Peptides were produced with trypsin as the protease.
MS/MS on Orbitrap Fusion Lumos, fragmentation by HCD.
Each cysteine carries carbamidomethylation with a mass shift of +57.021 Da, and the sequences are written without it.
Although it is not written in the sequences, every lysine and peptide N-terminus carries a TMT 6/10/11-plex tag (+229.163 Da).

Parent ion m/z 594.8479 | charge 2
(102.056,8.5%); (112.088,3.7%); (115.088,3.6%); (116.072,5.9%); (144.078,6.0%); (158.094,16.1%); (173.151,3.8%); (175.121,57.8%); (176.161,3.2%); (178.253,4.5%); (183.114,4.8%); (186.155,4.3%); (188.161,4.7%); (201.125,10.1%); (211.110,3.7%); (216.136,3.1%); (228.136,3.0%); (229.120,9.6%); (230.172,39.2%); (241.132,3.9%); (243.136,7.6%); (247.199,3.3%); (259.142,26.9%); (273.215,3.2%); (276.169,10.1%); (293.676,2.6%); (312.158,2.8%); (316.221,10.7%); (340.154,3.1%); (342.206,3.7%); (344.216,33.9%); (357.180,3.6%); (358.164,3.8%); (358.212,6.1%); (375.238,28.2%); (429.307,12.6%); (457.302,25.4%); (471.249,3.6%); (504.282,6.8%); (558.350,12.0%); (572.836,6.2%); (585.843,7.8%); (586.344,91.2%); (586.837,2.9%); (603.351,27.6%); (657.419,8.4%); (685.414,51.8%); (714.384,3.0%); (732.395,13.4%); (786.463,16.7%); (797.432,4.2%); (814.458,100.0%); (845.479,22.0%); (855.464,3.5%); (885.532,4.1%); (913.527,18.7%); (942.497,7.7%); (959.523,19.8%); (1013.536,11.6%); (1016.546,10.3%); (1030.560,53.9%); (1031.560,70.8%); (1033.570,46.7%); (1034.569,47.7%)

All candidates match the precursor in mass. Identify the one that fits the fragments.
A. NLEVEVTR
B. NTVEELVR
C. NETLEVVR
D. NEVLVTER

Selected: A, NLEVEVTR. How many b and y ions does each candidate match? 13 for A, 3 for B, 3 for C and 6 for D.

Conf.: 99%
Peaks accounted for: 102.056 immonium E, 112.088 immonium R-NH3, 158.094 y_1-NH3, 175.121 y_1, 183.114 int. VT-H2O, 201.125 int. VT, 211.110 int. EV-H2O, 229.120 int. EV, 230.172 whole tag, 243.136 int. LE, 259.142 y_2-NH3, 276.169 y_2, 316.221 a_1, 340.154 int. EVE-H2O, 342.206 int. LEV, 344.216 b_1, 358.164 int. EVE, 358.212 y_3-NH3, 375.238 y_3, 429.307 a_2, 457.302 b_2, 471.249 int. LEVE, 504.282 y_4, 558.350 a_3, 585.843 p-H2O++, 586.344 b_3, 603.351 y_5, 657.419 a_4, 685.414 b_4, 714.384 y_6-H2O, 732.395 y_6, 786.463 a_5, 797.432 b_5-NH3, 814.458 b_5, 845.479 y_7, 885.532 a_6, 913.527 b_6